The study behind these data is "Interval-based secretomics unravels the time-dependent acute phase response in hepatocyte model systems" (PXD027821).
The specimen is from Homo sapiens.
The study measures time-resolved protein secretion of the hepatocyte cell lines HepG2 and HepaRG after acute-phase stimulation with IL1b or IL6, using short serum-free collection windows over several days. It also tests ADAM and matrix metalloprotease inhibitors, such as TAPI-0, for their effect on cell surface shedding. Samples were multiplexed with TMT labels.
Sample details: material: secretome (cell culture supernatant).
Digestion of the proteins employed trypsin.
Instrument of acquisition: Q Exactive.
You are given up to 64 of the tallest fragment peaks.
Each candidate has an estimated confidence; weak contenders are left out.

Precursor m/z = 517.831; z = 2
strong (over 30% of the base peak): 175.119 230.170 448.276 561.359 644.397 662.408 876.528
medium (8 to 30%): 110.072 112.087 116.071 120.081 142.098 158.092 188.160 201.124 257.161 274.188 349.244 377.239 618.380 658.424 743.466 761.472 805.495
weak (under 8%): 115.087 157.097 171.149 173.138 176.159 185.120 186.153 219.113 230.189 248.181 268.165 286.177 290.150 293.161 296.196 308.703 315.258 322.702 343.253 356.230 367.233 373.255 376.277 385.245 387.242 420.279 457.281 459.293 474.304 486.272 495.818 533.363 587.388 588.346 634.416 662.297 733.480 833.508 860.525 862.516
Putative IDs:
* (tmt)-FALTVVR [secure, 99%]
Chemical formula: C46[13C]4H84N11[15N]O11
Calculated mass: 1033.6487 Da
Bond coverage: 6 of 6
Neutral mass: 1033.647 Da
Order not shown by the fragments: none
Fragment matches:
ion	m/z
Imm-R-NH3	112.087
Imm-F	120.081
y1-NH3	158.092
y1	175.119
int(TV)	201.124
intact tag	230.170
y2-NH3	257.161
int(ALT-H2O)	268.165
y2	274.188
int(ALT)	286.177
a1	349.244
y3-NH3	356.230
y3	373.255
b1	377.239
int(ALTV)	385.245
a2	420.279
b2	448.276
y4-NH3	457.281
y4	474.304
a3	533.363
b3	561.359
y5	587.388
a4	634.416
b4-H2O	644.397
y6	658.424
b4	662.408
a5	733.480
b5-H2O	743.466
b5	761.472